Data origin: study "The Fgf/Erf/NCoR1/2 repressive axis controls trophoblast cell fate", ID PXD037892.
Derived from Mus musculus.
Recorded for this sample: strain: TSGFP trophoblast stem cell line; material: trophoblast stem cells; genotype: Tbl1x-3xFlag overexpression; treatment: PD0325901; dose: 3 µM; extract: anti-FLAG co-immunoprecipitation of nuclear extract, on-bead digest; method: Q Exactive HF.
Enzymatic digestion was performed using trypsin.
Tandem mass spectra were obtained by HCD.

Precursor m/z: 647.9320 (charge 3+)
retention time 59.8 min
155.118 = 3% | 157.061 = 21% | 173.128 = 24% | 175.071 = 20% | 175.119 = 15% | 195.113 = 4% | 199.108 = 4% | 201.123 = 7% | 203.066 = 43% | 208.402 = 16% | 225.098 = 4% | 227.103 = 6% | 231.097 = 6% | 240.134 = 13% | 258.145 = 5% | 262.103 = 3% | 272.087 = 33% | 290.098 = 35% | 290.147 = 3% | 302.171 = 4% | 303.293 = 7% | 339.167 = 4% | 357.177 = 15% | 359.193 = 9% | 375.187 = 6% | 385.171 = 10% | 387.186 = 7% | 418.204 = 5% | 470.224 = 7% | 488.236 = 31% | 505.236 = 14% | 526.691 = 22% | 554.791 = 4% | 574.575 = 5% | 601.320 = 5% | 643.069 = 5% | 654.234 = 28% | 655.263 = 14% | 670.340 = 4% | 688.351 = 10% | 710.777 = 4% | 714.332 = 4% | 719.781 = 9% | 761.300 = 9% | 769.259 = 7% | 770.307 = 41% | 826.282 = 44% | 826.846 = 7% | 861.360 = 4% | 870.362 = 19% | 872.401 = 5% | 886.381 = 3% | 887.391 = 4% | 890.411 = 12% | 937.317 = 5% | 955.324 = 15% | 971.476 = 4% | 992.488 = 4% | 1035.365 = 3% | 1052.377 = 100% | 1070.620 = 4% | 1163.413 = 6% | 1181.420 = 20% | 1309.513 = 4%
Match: SDSITEKEPEGDC(mmts)SQDR, probability 99%
Modified residues: methylthio (MMTS) blocking on C13; Calculated monoisotopic mass: 1940.7728 Da; Precursor error: +0.7 ppm; Intensity explained: 82%; Backbone bonds with an ion: 15 of 16; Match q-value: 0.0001; From protein: Nucleolar GTP-binding protein 2 (Gnl2, Q99LH1); Location: 502-518; Organism: Mus musculus; Neutral mass: 1940.774 Da
Interpreted peaks:
* 173.128 = internal-SI-CO
* 175.071 = a2
* 175.119 = y1
* 199.108 = internal-EP-CO
* 201.123 = internal-SI
* 203.066 = b2
* 227.103 = internal-EP
* 231.097 = internal-TE
* 240.134 = internal-EK-H2O
* 258.145 = internal-EK
* 262.103 = a3
* 272.087 = b3-H2O
* 290.098 = b3
* 290.147 = y2
* 302.171 = internal-SIT
* 359.193 = internal-TEK
* 385.171 = b4-H2O
* 387.186 = internal-EKE
* 418.204 = y3
* 488.236 = internal-TEKE
* 505.236 = y4
* 526.691 = y9++
* 654.234 = y5
* 655.263 = y11++
* 719.781 = y12++
* 761.300 = y13-H2O++
* 769.259 = y6
* 770.307 = y13++
* 826.282 = y7
* 826.846 = y14++
* 861.360 = y15-H2O++
* 870.362 = y15++
* 872.401 = b8-H2O
* 890.411 = b8
* 937.317 = y8-H2O
* 955.324 = y8
* 1052.377 = y9
* 1163.413 = y10-H2O
* 1181.420 = y10
* 1309.513 = y11